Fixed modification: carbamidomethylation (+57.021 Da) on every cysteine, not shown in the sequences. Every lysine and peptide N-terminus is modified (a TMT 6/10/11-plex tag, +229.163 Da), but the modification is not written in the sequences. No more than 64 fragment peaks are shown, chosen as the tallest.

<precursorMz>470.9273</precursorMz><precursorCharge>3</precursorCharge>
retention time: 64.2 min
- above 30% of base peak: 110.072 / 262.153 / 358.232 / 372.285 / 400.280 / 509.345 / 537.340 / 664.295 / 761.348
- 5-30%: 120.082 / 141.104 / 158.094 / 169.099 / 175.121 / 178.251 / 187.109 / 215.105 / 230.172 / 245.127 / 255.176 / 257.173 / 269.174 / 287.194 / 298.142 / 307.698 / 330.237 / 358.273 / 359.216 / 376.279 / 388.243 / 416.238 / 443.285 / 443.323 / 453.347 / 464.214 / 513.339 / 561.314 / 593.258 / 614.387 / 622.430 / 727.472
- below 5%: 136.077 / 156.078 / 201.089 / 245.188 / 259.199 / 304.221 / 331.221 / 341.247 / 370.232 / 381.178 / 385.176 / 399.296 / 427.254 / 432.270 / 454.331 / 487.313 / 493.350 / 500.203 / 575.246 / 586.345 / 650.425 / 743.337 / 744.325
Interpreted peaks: 110.07 [immonium H] | 141.10 [int. PA-CO] | 158.09 [y1-NH3] | 169.10 [int. PA] | 175.12 [y1] | 201.09 [int. AE] | 230.17 [intact tag] | 245.13 [y2-NH3] | 259.20 [a1] | 262.15 [y2] | 269.17 [b3^2+] | 287.19 [b1] | 298.14 [int. PAE] | 372.29 [a2] | 381.18 [y7^2+] | 385.18 [int. PAES] | 400.28 [b2] | 464.21 [y4] | 500.20 [int. PAESD] | 509.35 [a3] | 537.34 [b3] | 575.25 [y5-H2O] | 593.26 [y5] | 622.43 [a4] | 650.43 [b4] | 664.30 [y6] | 743.34 [y7-H2O] | 744.33 [y7-NH3] | 761.35 [y7]
Call: GLHIPAESDSR 0.99
PTMs: only the fixed ones
Theoretical neutral mass: 1409.7466 Da
Mass error: +9.5 ppm
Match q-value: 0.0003
Observed mass: 1409.760 Da
Residues the ladder does not order: S8-D9

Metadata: This sample is of Desulfitobacterium hafniense DCB-2 origin. The sample: strain: DCB-2; material: cells; extract: OFF-Gel peptide fraction; fraction: 05. The digest was prepared with trypsin. Peptides were fragmented with HCD and the spectra were recorded on Orbitrap Fusion Lumos.